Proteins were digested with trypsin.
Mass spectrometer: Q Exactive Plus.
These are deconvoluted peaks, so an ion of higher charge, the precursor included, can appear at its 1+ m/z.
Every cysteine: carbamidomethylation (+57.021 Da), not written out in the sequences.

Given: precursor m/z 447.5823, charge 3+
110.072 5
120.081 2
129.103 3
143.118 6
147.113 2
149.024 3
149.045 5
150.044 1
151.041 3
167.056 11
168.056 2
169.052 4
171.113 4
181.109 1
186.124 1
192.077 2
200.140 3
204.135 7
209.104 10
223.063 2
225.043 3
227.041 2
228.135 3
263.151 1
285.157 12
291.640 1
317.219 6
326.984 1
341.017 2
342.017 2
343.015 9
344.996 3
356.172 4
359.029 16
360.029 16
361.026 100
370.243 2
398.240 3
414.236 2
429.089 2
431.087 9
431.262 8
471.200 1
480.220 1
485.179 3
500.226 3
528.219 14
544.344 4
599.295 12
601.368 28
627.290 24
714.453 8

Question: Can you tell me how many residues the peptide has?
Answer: A total of 13 residues.

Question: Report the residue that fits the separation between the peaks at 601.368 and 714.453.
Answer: A gap of 113.085 fits leucine or isoleucine (L/I), residue mass 113.084.

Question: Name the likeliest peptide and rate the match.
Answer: AHFDGVLGINIGK
Reliability: confident
Next best: -

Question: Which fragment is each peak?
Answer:
- y1, 147.113
- y2, 204.135
- y3, 317.219
- y4, 431.262
- y5, 544.344
- y6, 601.368
- y7, 714.453
- b2, 209.104
- b3, 356.172
- b4, 471.200
- b5, 528.219
- b6, 627.290
- y1-18, 129.103
- y2-18, 186.124
- y4-17, 414.236
- a2, 181.109
- a5, 500.226
- a6, 599.295
- int. GIN, 285.157
- int. LGIN, 398.240
- immonium H, 110.072
- immonium F, 120.081

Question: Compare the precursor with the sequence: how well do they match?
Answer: The deviation from the calculated m/z of 447.5822 is +0.2 ppm.